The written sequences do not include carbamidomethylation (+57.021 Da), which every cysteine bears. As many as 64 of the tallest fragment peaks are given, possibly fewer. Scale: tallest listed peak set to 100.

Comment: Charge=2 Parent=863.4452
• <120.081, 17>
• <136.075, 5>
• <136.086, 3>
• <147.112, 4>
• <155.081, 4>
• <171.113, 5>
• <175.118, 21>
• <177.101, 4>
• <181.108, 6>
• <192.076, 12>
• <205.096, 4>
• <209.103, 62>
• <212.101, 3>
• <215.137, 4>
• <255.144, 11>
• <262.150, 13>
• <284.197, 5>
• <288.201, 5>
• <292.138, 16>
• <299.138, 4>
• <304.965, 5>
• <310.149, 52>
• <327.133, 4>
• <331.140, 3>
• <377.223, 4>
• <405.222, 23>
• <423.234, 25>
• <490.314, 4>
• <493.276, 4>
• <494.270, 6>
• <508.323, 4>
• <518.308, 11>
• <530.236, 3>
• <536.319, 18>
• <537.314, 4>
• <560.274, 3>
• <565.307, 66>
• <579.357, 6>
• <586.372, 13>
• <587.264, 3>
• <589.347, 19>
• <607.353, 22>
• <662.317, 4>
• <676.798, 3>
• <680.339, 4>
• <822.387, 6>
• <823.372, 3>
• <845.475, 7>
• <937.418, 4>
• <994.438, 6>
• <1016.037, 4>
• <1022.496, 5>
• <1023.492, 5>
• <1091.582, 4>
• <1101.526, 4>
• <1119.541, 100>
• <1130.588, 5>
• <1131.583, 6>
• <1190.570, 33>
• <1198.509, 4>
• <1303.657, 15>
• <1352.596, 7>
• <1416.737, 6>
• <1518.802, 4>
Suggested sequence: AHTLLAPPSASN[Deamidated]ATFAR
Confidence: almost certain, 99%
Also possible: nothing close
Formula: C76H120N22O24
Matched intensity: 75%
Protein match: DNA polymerase delta subunit 2 (Pold2, O35654)
Species: Mus musculus
Neutral mass: 1724.876 Da
Annotated peaks: 175.12 -> y(1); 494.27 -> y(4); 565.31 -> y(5); 680.34 -> y(6); 1022.50 -> y(10); 1119.54 -> y(11); 560.27 -> y(11)++; 1190.57 -> y(12); 1303.66 -> y(13); 1416.74 -> y(14); 209.10 -> b(2); 310.15 -> b(3); 423.23 -> b(4); 536.32 -> b(5); 607.35 -> b(6); 662.32 -> y(6)-H2O; 1101.53 -> y(11)-H2O; 292.14 -> b(3)-H2O; 405.22 -> b(4)-H2O; 518.31 -> b(5)-H2O; 589.35 -> b(6)-H2O; 181.11 -> a(2); 508.32 -> a(5); 579.36 -> a(6); 215.14 -> int TL; 120.08 -> immonium F; 1023.49 -> y(10) isotope

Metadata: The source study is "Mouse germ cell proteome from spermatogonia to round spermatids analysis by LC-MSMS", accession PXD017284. Sample source (organism): Mus musculus. Protease for the digest: trypsin. The instrument was Q Exactive HF, and the fragmentation method was HCD.